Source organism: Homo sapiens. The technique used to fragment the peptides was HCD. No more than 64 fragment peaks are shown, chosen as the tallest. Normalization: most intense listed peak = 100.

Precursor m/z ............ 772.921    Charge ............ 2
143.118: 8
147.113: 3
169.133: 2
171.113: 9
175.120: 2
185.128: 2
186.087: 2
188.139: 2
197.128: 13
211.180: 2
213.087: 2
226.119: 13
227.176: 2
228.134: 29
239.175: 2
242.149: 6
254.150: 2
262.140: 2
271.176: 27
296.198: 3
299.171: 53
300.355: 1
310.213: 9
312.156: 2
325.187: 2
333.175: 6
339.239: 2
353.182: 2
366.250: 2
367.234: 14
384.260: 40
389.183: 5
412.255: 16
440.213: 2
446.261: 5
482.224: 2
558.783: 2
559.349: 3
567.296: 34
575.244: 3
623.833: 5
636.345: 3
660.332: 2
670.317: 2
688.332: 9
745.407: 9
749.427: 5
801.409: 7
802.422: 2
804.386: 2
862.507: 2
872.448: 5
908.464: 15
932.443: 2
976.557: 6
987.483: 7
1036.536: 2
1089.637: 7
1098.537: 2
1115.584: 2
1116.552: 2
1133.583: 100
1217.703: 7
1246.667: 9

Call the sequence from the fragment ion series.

The precursor sits at m/z 772.921 with charge 2+, so the neutral mass is 1543.827 Da.

From the C-terminus, the y series, with water plus one proton (19.018) as its origin:
y1 147.113: +128.095 = K
y2 262.140: +115.027 = D
y3 333.175: +71.035 = A
y4 446.261: +113.086 = L/I
y5 559.349: +113.088 = L/I
y7 745.407: +186.058 = a gap (could be A + D, or E + G, in either order)
y8 908.464: +163.057 = Y
y9 1036.536: +128.072 = Q
y10 1133.583: +97.047 = P
y11 1246.667: +113.084 = L/I
From the final y ion to the whole peptide (MH+): 298.17 = a gap of unknown composition

b ions: N-terminus first, starting mass one proton (1.007):
b2 171.113: +170.106 = a gap (could be A + V, or G + L/I, in either order)
b3 228.134: +57.021 = G
b4 299.171: +71.037 = A
b5 412.255: +113.084 = L/I

The steps fix (170.106 Da)GALPQY(186.058 Da)LLADK, where a mass stands for residues that they leave open. Leu and Ile weigh the same, so both are written L.

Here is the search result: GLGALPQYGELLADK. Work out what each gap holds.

170.106: GL, 170.106 by calculation
186.058: GE, 186.064 by calculation
The whole peptide comes to 1543.825 Da, against 1543.827 measured.

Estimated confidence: very high
Ions assigned:
* 143.118 = a2
* 147.113 = y1
* 171.113 = b2
* 185.128 = int(AL)
* 226.119 = int(PQ)
* 227.176 = int(LL)
* 228.134 = b3
* 242.149 = int(LGA)
* 262.140 = y2
* 271.176 = a4
* 299.171 = b4
* 333.175 = y3
* 384.260 = a5
* 389.183 = int(PQY)
* 412.255 = b5
* 446.261 = y4
* 558.783 = y10-NH3(2+)
* 559.349 = y5
* 567.296 = y10(2+)
* 575.244 = int(PQYGE)
* 623.833 = y11(2+)
* 688.332 = int(PQYGEL)
* 745.407 = y7
* 908.464 = y8
* 1036.536 = y9
* 1115.584 = y10-H2O
* 1116.552 = y10-NH3
* 1133.583 = y10
* 1246.667 = y11